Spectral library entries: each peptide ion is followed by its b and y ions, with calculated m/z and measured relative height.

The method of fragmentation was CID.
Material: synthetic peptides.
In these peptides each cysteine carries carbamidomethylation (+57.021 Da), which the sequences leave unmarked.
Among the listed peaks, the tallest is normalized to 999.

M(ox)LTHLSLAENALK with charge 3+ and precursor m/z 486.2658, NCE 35
* (147.113 60) y1
* (166.121 37) y3²⁺
* (223.142 14) y4²⁺
* (250.120 12) b4²⁺
* (260.197 91) y2
* (261.127 123) b2
* (306.662 88) b5²⁺
* (323.182 126) y6²⁺
* (331.234 27) y3
* (350.178 242) b6²⁺
* (362.174 47) b3
* (379.724 149) y7²⁺
* (406.720 221) b7²⁺
* (423.240 165) y8²⁺
* (442.239 335) b8²⁺
* (445.277 156) y4
* (479.782 999) y9²⁺
* (499.233 157) b4
* (506.760 63) b9²⁺
* (548.311 111) y10²⁺
* (563.782 100) b10²⁺
* (574.320 380) y5
* (598.835 530) y11²⁺
* (599.300 530) b11²⁺
* (612.317 112) b5
* (645.357 543) y6
* (655.377 186) y12²⁺
* (699.349 306) b6
* (758.441 233) y7
* (812.433 109) b7
* (845.473 91) y8
* (883.471 25) b8
* (958.557 12) y9
* (1126.556 2) b10
* (1196.663 4) y11

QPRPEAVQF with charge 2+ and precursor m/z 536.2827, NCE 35
* (166.086 248) y1
* (226.119 21) b2
* (240.140 8) b4²⁺
* (294.145 534) y2
* (340.180 9) b6²⁺
* (382.220 40) b3
* (389.714 133) b7²⁺
* (393.213 140) y3
* (453.743 999) b8²⁺
* (464.250 47) y4
* (472.253 52) y8²⁺
* (479.272 48) b4
* (593.293 2) y5
* (608.315 27) b5
* (679.352 96) b6
* (690.346 53) y6
* (778.421 401) b7
* (846.447 5) y7
* (906.479 140) b8
* (943.500 11) y8

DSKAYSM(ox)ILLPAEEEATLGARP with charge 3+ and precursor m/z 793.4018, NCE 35
* (257.161 26) y5²⁺
* (272.172 115) y2
* (283.134 11) b5²⁺
* (331.161 24) b3
* (343.203 82) y7²⁺
* (343.209 82) y3
* (400.168 317) b7²⁺
* (400.230 317) y4
* (402.198 73) b4
* (456.710 91) b8²⁺
* (472.246 15) y9²⁺
* (513.252 520) b9²⁺
* (513.314 520) y5
* (565.262 116) b5
* (569.794 374) b10²⁺
* (572.286 55) y11²⁺
* (614.362 999) y6
* (618.321 92) b11²⁺
* (620.812 295) y12²⁺
* (652.294 46) b6
* (653.839 200) b12²⁺
* (677.354 98) y13²⁺
* (685.399 129) y7
* (718.361 243) b13²⁺
* (782.882 117) b14²⁺
* (799.329 46) b7
* (814.442 82) y8
* (847.403 180) b15²⁺
* (907.472 19) y17²⁺
* (912.413 181) b8
* (933.445 625) b17²⁺
* (943.484 56) y9
* (989.004 98) y18²⁺
* (1024.522 47) y19²⁺
* (1025.497 237) b9
* (1054.017 820) b20²⁺
* (1072.527 51) y10
* (1088.570 75) y20²⁺
* (1138.581 707) b10
* (1143.564 24) y11
* (1235.634 8) b11
* (1240.617 133) y12
* (1306.671 15) b12
* (1353.701 26) y13
* (1466.785 4) y14
* (1764.836 3) b16

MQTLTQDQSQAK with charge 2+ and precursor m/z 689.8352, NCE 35
* (218.150 45) y2
* (260.106 312) b2
* (346.208 50) y3
* (361.154 222) b3
* (402.696 11) y7²⁺
* (433.241 217) y4
* (453.220 27) y8²⁺
* (474.238 118) b4
* (509.762 10) y9²⁺
* (560.286 78) y10²⁺
* (561.299 197) y5
* (575.286 109) b5
* (624.315 113) y11²⁺
* (676.326 362) y6
* (703.344 55) b6
* (804.385 427) y7
* (818.371 112) b7
* (905.432 999) y8
* (946.430 76) b8
* (1018.516 377) y9
* (1033.462 27) b9
* (1119.564 927) y10
* (1161.521 88) b10
* (1232.558 94) b11
* (1247.623 9) y11

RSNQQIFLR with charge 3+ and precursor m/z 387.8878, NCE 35
* (175.119 41) y1
* (179.595 3) b3²⁺
* (218.139 61) y3²⁺
* (243.625 203) b4²⁺
* (244.140 203) b2
* (274.681 84) y4²⁺
* (288.203 78) y2
* (307.654 508) b5²⁺
* (338.711 66) y5²⁺
* (358.183 65) b3
* (364.196 512) b6²⁺
* (402.740 26) y6²⁺
* (435.271 999) y3
* (437.730 47) b7²⁺
* (459.761 14) y7²⁺
* (486.242 105) b4
* (494.272 20) b8²⁺
* (503.277 28) y8²⁺
* (548.355 433) y4
* (614.300 254) b5
* (676.414 69) y5
* (727.385 22) b6
* (874.453 2) b7

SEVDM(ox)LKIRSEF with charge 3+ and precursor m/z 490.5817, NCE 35
* (166.086 49) y1
* (217.082 161) b2
* (295.129 2) y2
* (316.150 14) b3
* (326.177 12) y5²⁺
* (382.161 4) y3
* (390.224 11) y6²⁺
* (410.199 3) b7²⁺
* (431.177 7) b4
* (446.766 10) y7²⁺
* (520.284 27) y8²⁺
* (538.262 11) y4
* (544.792 16) b9²⁺
* (577.797 140) y9²⁺
* (578.213 74) b5
* (588.308 6) b10²⁺
* (627.332 999) y10²⁺
* (651.346 32) y5
* (691.853 50) y11²⁺
* (779.441 2) y6
* (819.392 1) b7
* (892.525 1) y7
* (932.476 1) b8
* (1088.577 1) b9

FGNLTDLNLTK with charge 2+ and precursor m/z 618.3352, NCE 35
* (205.097 28) b2
* (248.160 56) y2
* (294.689 2) y5²⁺
* (319.140 199) b3
* (352.203 1) y6²⁺
* (361.245 45) y3
* (402.727 5) y7²⁺
* (432.224 163) b4
* (459.269 5) y8²⁺
* (475.287 124) y4
* (516.290 125) y9²⁺
* (533.272 58) b5
* (544.801 10) y10²⁺
* (588.372 129) y5
* (648.299 50) b6
* (703.398 341) y6
* (761.383 35) b7
* (804.446 999) y7
* (875.426 12) b8
* (917.530 176) y8
* (988.510 45) b9
* (1031.573 73) y9
* (1088.595 49) y10
* (1089.557 47) b10

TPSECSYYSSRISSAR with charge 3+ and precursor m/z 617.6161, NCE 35
* (175.119 1) y1
* (199.108 46) b2
* (210.614 2) y4²⁺
* (246.156 2) y2
* (286.140 10) b3
* (333.188 6) y3
* (345.206 1) y6²⁺
* (388.722 12) y7²⁺
* (415.182 27) b4
* (420.220 13) y4
* (432.238 57) y8²⁺
* (513.770 84) y9²⁺
* (533.304 36) y5
* (575.213 15) b5
* (595.302 95) y10²⁺
* (638.818 245) y11²⁺
* (659.772 17) b11²⁺
* (662.245 4) b6
* (689.405 2) y6
* (716.314 10) b12²⁺
* (718.833 588) y12²⁺
* (759.830 5) b13²⁺
* (776.437 6) y7
* (783.354 237) y13²⁺
* (825.308 11) b7
* (826.870 999) y14²⁺
* (838.865 7) b15²⁺
* (863.469 2) y8
* (875.397 86) y15²⁺
* (988.372 4) b8
* (1075.404 1) b9
* (1189.596 1) y10

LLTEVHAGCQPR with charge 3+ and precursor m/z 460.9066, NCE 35
* (175.119 1) y1
* (227.175 107) b2
* (272.172 6) y2
* (280.634 2) y4²⁺
* (309.145 1) y5²⁺
* (328.223 6) b3
* (344.663 16) y6²⁺
* (347.200 3) b6²⁺
* (382.719 4) b7²⁺
* (400.230 4) y3
* (411.229 6) b8²⁺
* (413.193 20) y7²⁺
* (457.266 1) b4
* (491.245 3) b9²⁺
* (527.248 18) y9²⁺
* (555.274 1) b10²⁺
* (556.334 5) b5
* (560.261 5) y4
* (577.772 999) y10²⁺
* (603.800 3) b11²⁺
* (634.314 72) y11²⁺
* (688.320 12) y6
* (693.393 2) b6
* (764.430 1) b7
* (821.452 1) b8
* (825.378 1) y7
* (924.447 1) y8